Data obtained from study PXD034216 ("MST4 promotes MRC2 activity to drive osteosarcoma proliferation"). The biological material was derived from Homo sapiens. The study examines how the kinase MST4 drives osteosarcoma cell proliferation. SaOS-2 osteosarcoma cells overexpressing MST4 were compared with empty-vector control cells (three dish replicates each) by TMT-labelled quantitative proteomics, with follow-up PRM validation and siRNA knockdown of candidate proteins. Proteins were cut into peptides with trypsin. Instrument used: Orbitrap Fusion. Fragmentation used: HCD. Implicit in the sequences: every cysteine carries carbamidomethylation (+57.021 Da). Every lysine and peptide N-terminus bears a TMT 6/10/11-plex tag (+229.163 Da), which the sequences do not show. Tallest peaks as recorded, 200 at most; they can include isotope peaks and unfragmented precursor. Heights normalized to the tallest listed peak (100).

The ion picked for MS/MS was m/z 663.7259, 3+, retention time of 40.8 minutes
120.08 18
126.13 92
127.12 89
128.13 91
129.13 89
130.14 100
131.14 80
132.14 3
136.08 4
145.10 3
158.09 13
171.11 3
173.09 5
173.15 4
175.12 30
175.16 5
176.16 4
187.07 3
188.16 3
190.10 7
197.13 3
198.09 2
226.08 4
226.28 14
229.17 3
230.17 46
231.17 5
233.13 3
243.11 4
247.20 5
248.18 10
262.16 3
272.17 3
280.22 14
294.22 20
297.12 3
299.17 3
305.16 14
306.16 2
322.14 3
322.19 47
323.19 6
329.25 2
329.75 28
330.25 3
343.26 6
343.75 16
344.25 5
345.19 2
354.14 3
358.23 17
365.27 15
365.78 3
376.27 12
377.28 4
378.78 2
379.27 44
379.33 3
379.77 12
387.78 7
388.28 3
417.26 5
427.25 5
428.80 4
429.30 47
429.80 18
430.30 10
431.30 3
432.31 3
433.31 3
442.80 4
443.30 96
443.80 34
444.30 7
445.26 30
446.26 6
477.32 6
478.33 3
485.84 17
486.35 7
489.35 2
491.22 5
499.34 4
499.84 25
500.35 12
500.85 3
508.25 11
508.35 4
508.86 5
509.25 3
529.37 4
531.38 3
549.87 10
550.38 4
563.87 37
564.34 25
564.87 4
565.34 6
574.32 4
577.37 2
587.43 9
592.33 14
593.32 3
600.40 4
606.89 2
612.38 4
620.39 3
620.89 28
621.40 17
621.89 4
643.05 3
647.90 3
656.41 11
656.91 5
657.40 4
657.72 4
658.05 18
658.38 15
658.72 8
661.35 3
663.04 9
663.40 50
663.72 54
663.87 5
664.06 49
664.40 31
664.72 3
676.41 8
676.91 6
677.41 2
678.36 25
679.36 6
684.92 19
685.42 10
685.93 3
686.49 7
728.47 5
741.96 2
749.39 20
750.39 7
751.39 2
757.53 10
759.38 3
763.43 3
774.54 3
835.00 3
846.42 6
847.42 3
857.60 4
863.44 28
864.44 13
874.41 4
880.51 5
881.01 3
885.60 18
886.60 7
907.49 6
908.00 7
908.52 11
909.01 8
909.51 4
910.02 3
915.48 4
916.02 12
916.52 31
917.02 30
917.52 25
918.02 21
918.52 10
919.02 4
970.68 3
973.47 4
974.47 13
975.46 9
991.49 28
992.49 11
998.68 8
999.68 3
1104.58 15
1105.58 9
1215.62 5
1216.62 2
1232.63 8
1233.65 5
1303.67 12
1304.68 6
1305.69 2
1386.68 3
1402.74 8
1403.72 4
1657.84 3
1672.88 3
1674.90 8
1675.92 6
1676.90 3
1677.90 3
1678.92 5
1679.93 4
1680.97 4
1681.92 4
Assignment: KVAQIQNAGLGEFR, probability 99%
Chemical formula: C83[13C]8H151N23[15N]2O24; Precursor mass error: -0.7 ppm; Cleavages seen: 12 of 13; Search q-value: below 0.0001; Organism: Homo sapiens
Fragment matches: 130.14 reporter, 443.30 b4 2+, 126.13 reporter, 128.13 reporter, 129.13 reporter, 127.12 reporter, 131.14 reporter, 663.72 parent 3+, 664.06 parent 3+ iso1, 322.19 y2, 230.17 tag ion, 379.27 b3 2+, 563.87 b6 2+, 443.80 b4 2+ iso1, 175.12 y1, 991.49 y9, 620.89 b7 2+, 863.44 y8, 678.36 y6, 499.84 b5 2+, 294.22 b1 2+, 749.39 y7, 684.92 b9 2+, 120.08 immonium F, 658.05 parent-NH3 3+, 885.60 b4, 621.40 b7 2+ iso1, 343.75 b2 2+, 1104.58 y10, 658.38 parent-NH3 3+ iso1, 305.16 y2-NH3, 864.44 y8 iso1, 974.47 y9-NH3, 158.09 y1-NH3, 1303.67 y12, 500.35 b5 2+ iso1, 379.77 b3 2+ iso1, 992.49 y9 iso1, 656.41 b8 2+, 508.25 y4, 757.53 b3, 587.43 b1, 1105.58 y10 iso1, 1232.63 y11, 1402.74 y13, 676.41 b9-NH3 2+, 658.72 parent-NH3 3+ iso2, 998.68 b5, 886.60 b4 iso1, 750.39 y7 iso1, 686.49 b2, 444.30 b4 2+ iso2, 846.42 y8-NH3, 1304.68 y12 iso1, 676.91 b9-NH3 2+ iso1, 323.19 y2 iso1, 679.36 y6 iso1, 344.25 b2 2+ iso1, 231.17 tag ion iso1, 656.91 b8 2+ iso1, 1233.65 y11 iso1, 491.22 y4-NH3, 243.11 internal-QN, 612.38 b7-NH3 2+, 857.60 a4, 657.72 parent-H2O 3+, 647.90 b8-NH3 2+, 847.42 y8-NH3 iso1, 999.68 b5 iso1, 132.14 reporter iso1, 970.68 a5, 171.11 internal-VA, 299.17 internal-VAQ, 509.25 y4 iso1, 500.85 b5 2+ iso2, 187.07 internal-GE, 677.41 b9-NH3 2+ iso2, 306.16 y2-NH3 iso1, 751.39 y7 iso2, 1305.69 y12 iso2